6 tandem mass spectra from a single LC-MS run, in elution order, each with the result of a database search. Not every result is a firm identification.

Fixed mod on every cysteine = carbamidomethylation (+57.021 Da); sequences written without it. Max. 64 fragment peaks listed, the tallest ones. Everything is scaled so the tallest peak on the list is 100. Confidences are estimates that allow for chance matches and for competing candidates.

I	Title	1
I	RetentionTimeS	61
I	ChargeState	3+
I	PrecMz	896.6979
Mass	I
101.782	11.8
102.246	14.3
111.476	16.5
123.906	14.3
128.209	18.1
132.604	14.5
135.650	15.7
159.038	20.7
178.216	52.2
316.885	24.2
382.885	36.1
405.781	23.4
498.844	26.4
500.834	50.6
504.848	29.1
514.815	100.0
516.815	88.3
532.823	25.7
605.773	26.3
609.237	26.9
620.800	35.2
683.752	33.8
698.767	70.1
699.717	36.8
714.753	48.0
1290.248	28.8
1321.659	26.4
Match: none found
Observed mass: 2687.072 Da

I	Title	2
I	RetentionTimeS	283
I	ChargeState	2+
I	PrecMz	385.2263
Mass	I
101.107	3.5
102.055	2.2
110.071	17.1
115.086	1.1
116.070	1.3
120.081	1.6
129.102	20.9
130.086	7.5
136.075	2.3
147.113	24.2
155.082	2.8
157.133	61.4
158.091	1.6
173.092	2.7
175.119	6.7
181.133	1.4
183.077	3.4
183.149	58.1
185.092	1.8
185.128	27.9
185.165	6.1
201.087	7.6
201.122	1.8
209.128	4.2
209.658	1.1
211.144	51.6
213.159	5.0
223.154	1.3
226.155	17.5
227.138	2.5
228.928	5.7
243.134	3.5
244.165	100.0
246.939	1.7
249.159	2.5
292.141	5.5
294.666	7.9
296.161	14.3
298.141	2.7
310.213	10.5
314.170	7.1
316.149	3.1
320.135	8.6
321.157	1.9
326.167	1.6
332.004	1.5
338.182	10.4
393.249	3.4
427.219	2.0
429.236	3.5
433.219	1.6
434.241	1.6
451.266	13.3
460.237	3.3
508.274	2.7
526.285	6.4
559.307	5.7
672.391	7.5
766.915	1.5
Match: PLVTDPK [more likely than not]
Observed mass: 768.438 Da
Peak assignments:
mz,ion
244.17,y2+
183.15,a2+
211.14,b2+
147.11,y1+
129.10,y1-H2O+
226.16,y2-H2O+
310.21,b3+
130.09,y1-NH3+
672.39,y6+
526.29,b5+
185.17,int LV-CO
559.31,y5+
213.16,int LV
101.11,immonium K
429.24,int LVTD
393.25,b4-H2O+
460.24,y4+
316.15,int VTD
298.14,int VTD-H2O
508.27,b5-H2O+
227.14,y2-NH3+
201.12,int VT

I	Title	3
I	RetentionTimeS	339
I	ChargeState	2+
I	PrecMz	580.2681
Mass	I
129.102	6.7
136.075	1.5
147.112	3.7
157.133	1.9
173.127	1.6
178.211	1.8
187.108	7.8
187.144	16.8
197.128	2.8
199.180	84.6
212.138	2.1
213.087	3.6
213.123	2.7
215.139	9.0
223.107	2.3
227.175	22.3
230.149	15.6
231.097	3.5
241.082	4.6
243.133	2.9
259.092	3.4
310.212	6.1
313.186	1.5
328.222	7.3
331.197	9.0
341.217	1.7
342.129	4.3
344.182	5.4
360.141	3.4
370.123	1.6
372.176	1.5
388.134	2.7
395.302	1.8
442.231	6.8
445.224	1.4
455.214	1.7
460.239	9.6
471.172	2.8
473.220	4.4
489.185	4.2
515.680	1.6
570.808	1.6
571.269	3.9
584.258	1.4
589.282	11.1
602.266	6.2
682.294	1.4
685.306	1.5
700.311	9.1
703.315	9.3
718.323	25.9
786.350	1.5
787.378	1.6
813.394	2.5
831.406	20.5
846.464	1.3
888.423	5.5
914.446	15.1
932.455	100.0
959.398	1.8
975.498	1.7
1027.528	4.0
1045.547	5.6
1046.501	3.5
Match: no confident match
Observed mass: 1158.522 Da

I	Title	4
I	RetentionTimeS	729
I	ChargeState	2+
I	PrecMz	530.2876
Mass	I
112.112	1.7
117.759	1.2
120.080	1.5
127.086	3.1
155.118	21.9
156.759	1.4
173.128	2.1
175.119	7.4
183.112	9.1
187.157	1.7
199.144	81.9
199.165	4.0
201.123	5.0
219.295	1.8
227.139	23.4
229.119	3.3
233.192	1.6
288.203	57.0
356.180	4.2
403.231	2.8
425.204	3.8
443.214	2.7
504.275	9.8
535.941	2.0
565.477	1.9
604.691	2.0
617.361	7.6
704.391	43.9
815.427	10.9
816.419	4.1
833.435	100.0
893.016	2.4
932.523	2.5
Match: not identified
Observed mass: 1058.561 Da

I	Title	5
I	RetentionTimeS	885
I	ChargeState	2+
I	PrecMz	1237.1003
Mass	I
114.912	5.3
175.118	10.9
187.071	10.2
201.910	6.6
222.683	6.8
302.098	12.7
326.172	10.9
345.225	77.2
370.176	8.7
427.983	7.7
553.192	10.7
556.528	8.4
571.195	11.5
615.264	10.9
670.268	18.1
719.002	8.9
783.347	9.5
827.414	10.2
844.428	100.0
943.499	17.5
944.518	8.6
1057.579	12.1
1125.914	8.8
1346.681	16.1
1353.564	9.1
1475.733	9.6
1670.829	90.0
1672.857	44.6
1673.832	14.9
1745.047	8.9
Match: unassigned
Observed mass: 2472.186 Da

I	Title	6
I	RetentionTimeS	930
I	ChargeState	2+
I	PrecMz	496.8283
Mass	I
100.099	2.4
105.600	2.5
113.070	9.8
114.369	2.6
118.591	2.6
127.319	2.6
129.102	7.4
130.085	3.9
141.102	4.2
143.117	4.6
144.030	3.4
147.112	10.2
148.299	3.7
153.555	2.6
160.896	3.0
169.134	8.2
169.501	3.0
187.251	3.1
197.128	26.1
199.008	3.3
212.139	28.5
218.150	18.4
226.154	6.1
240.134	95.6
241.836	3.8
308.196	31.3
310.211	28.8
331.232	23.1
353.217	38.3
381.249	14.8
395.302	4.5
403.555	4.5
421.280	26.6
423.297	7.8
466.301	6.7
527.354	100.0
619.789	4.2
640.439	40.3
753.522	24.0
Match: none found
Observed mass: 991.642 Da

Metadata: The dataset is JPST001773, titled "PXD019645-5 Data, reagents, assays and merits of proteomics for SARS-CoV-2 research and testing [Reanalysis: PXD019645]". Cell lysate digested and fractionated offline (about 48 fractions); fractions analysed by LC-MS/MS on an Orbitrap Fusion Lumos, processed with MaxQuant. The sample was digested using trypsin. Instrument | Orbitrap Fusion Lumos.